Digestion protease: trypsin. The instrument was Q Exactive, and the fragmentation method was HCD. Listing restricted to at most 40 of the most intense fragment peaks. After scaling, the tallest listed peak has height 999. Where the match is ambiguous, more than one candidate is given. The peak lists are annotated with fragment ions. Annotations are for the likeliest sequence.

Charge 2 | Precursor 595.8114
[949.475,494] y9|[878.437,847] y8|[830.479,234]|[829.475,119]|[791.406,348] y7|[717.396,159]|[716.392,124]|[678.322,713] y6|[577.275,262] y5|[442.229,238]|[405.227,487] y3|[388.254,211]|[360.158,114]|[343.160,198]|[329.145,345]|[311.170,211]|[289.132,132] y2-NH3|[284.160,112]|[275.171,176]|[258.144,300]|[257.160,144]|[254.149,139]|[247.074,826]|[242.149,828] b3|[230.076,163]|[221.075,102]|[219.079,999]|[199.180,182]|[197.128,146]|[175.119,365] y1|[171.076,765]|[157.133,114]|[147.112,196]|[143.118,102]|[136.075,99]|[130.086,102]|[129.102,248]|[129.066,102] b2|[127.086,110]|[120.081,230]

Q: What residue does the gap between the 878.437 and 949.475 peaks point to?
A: Measured gap 71.038 versus residue mass 71.037: a match to alanine (A).

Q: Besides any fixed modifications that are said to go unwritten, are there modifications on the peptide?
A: Nope.

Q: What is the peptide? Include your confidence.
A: AGLASLTGDVMR
Match confidence: 0.99
Alternative assignments: none in contention